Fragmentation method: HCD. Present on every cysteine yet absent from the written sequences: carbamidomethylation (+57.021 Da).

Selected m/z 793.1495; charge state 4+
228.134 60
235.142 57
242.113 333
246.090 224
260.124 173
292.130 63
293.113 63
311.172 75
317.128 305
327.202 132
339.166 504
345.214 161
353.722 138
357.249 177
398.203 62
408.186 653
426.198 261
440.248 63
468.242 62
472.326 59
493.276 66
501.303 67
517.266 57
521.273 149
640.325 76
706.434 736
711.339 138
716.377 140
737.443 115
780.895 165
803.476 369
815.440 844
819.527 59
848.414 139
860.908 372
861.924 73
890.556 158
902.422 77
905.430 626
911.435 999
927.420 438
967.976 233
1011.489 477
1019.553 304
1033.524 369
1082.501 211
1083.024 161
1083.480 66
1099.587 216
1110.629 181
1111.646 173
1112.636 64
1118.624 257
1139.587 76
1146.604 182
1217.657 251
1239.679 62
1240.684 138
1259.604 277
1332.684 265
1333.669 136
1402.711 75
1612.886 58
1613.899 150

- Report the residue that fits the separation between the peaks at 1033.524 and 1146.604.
  The spacing of 113.080 matches leucine or isoleucine (L/I), whose residue mass is 113.084.

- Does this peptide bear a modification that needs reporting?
  No modifications to list.

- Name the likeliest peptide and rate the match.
  1. STEYRRQVQSLTCEVDALKGTNESLER (90%)

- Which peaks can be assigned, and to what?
  y9^2+: 517.27
y13^2+: 716.38
y14^2+: 780.90
y7: 848.41
y15^2+: 860.91
y16-18^2+: 902.42
y8: 905.43
y16^2+: 911.44
y17^2+: 967.98
y18^2+: 1011.49
y9: 1033.52
y10: 1146.60
y11: 1217.66
y12: 1332.68

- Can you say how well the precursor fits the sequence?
  theoretical_mz=793.1440; error=+6.9 ppm.

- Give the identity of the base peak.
  For m/z 911.435, the assignment is y16^2+: the last 16 residues (TCEVDALKGTNESLER), charge 2+.